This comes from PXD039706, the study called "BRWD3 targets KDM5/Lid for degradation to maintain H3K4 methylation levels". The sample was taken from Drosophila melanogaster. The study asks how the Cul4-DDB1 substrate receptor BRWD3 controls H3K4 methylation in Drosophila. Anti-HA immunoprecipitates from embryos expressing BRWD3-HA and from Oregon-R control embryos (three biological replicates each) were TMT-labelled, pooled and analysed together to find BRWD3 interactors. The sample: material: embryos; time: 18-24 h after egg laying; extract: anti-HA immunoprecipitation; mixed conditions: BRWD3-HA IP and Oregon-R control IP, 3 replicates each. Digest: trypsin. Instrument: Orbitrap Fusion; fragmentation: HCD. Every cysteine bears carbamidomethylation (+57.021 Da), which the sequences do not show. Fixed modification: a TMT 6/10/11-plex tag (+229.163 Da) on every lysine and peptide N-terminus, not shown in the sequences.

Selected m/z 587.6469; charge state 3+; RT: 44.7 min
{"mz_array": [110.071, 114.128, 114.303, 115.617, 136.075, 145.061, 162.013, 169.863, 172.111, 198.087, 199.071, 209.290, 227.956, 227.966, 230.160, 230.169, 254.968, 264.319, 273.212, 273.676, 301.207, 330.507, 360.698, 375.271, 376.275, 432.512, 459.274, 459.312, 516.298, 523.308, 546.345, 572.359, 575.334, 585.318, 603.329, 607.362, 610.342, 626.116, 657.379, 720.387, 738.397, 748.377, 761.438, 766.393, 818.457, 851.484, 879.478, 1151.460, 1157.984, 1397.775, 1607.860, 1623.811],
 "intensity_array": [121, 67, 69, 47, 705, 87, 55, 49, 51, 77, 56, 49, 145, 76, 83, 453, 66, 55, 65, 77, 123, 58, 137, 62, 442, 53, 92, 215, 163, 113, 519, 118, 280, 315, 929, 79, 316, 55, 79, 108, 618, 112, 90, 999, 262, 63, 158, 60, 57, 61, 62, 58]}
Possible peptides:
1) ATGGSYIGSQSM[Oxidation]K | 99%
Modified residues: oxidation on M12
Precursor mass error: +0.5 ppm
Share of listed intensity explained: 79%
Protein's organism: Drosophila melanogaster
Precursor neutral mass: 1759.919 Da
Residues whose order the peaks leave open: T2-G3, G8-S9
Annotation:
* 766.393 = b(6)
* 603.329 = b(5)
* 136.075 = immonium Y
* 738.397 = y(4)
* 546.345 = y(3)-CH4SO
* 230.169 = tag ion
* 376.275 = y(1)
* 610.342 = y(3)
* 585.318 = b(5)-H2O
* 575.334 = a(5)
* 818.457 = y(6)-CH4SO
* 459.312 = y(2)-CH4SO
* 516.298 = b(4)
* 879.478 = b(7)
* 360.698 = y(4)-H2O 2+
* 301.207 = b(1)
* 523.308 = y(2)
* 748.377 = b(6)-H2O
* 720.387 = y(4)-H2O
* 459.274 = b(3)
* 761.438 = y(5)-CH4SO
* 145.061 = int GS
* 273.212 = a(1)
* 851.484 = a(7)